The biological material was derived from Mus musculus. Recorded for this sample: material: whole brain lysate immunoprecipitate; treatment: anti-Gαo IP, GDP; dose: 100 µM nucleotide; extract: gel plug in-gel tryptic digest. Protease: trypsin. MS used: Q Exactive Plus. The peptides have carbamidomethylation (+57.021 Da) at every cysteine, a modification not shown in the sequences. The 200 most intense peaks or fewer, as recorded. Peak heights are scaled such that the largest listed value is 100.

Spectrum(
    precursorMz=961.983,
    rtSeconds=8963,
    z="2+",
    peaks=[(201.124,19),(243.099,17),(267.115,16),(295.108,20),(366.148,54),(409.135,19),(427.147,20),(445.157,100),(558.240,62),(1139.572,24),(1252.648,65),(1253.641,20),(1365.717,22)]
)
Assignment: (+42.01)-EASDIILTDDNFTSIVK - tentative
Fragment assignments: 1139.572: y10 | 1252.648: y11 | 1365.717: y12 | 243.099: b2 | 445.157: b4 | 558.240: b5 | 427.147: b4-18 | 201.124: SI internal | 1253.641: y11 iso1